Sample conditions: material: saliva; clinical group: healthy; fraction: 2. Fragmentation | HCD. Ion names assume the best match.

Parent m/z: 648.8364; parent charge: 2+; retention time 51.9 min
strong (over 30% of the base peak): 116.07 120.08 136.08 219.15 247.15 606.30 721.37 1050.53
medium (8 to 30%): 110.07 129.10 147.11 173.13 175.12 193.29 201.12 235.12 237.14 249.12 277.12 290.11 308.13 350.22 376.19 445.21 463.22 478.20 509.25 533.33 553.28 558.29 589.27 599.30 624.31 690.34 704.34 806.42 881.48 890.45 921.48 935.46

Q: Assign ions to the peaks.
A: [(116.07, "y(1) +P"), (624.31, "y(5)"), (721.37, "y(6) +P"), (921.48, "y(8) +SL"), (1050.53, "y(9) +Q[Deamidated]"), (599.30, "y(10)++ +F"), (247.15, "b(2) +VF"), (376.19, "b(3) +Q[Deamidated]"), (463.22, "b(4) +S"), (606.30, "y(5)-H2O"), (704.34, "y(6)-NH3"), (445.21, "b(4)-H2O"), (558.29, "b(5)-H2O"), (219.15, "a(2)"), (173.13, "internal SL-CO"), (201.12, "internal SL"), (235.12, "internal PH"), (249.12, "internal FQ[Deamidated]-CO"), (277.12, "internal FQ[Deamidated]"), (478.20, "internal PHEN"), (509.25, "internal HENK"), (110.07, "imm H"), (120.08, "imm F")]

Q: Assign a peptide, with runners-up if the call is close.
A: VFQ[Deamidated]SLPHENKP (firm)

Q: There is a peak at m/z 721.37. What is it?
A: Identity of m/z 721.37: y(6) - the last 6 residues (PHENKP), charge 1+.

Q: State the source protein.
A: Cystatin-B (CSTB, P04080), residues 69 to 79.

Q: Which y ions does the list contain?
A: y1, y5, y6, y8, y9 and y10.